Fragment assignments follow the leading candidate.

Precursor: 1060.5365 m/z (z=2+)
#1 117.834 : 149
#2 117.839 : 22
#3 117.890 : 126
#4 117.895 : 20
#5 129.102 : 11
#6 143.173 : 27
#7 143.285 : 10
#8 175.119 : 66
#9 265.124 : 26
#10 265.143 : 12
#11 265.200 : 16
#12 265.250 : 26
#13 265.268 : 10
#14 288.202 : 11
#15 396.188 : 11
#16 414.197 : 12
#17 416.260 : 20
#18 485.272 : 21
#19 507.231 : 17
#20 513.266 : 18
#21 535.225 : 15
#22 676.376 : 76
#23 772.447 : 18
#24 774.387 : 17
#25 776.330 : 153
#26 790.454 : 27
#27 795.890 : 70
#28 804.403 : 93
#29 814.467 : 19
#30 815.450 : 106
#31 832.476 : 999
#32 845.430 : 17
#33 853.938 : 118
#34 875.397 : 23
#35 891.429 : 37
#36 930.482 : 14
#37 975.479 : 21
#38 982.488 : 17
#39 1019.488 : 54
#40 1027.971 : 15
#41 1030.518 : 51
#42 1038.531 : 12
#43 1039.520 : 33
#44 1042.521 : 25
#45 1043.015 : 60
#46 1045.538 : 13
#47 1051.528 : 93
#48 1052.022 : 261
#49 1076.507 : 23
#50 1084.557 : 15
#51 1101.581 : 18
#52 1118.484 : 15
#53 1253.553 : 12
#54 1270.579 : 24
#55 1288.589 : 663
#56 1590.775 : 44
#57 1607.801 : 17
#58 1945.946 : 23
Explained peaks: 175.119 [y1], 288.202 [y2], 396.188 [b5-18], 414.197 [b5], 416.260 [y3], 485.272 [a6], 507.231 [internal PGSHQ], 513.266 [b6], 795.890 [y14-17^2+], 804.403 [y14^2+], 815.450 [y6-17], 832.476 [y6], 845.430 [y15-17^2+], 853.938 [y15^2+], 891.429 [b10], 930.482 [y7-17], 975.479 [y18^2+], 1019.488 [b11], 1051.528 [precursor-18^2+], 1052.022 [precursor-17^2+], 1076.507 [b12], 1084.557 [y9-17], 1101.581 [y9], 1270.579 [b14-18], 1288.589 [b14], 1590.775 [y14-17], 1607.801 [y14], 1945.946 [b19]
Candidate: GLGGEVPGSHQGPDPYRQLR, secure, 99%
Chemical formula: C91H142N30O29
Precursor mass error: +1.2 ppm
Intensity explained: 73%
Bond coverage: 10 of 19
Protein match: Transmembrane protein 205 (TMEM205, Q6UW68)
Protein positions: 125-144
Protein's organism: Homo sapiens
Measured neutral mass: 2119.058 Da
Stretches of unproven order: G1-L2, G3-E5, P7-H10, P13-D14, P15-R17

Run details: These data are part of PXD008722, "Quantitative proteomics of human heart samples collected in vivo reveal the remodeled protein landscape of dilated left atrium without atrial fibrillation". The sample analysed here came from Homo sapiens. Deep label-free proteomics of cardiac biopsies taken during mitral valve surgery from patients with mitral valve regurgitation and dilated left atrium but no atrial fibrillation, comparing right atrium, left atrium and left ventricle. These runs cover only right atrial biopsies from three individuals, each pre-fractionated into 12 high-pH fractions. Sample details: material: right atrium biopsy; clinical group: mitral valve regurgitation; fraction: 11. Digestion enzyme: trypsin. Data were collected with HCD fragmentation on Q Exactive.